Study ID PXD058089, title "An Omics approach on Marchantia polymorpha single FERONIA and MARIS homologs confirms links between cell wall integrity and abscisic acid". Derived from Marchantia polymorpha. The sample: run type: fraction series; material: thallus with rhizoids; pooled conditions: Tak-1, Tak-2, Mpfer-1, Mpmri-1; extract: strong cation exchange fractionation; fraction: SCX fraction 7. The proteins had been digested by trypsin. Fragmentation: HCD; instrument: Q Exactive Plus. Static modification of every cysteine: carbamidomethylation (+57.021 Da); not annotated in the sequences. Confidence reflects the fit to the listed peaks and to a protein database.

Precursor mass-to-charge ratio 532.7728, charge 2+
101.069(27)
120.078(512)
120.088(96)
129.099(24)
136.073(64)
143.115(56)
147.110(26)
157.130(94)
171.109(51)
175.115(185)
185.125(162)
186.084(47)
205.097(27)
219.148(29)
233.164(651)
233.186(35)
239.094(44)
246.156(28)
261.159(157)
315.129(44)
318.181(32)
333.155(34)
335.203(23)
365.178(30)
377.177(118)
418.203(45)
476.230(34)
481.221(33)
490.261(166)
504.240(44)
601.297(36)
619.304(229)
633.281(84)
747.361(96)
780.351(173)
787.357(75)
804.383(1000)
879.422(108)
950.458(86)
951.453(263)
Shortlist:
- LFGQEISDR 0.99
PTMs: none
Elemental formula: C46H73N13O16
Monoisotopic mass: 1063.5298 Da
Precursor mass error: +1.1 ppm
Stretches of unproven order: S7-R9
Fragment assignments:
  120.078 immonium F
  205.097 internal FG
  233.164 a2
  261.159 b2
  315.129 internal GQE
  318.181 b3
  333.155 internal FGQ
  365.178 y6-H2O++
  377.177 y3
  476.230 y8++
  490.261 y4
  601.297 y5-H2O
  619.304 y5
  747.361 y6
  787.357 y7-NH3
  804.383 y7
  951.453 y8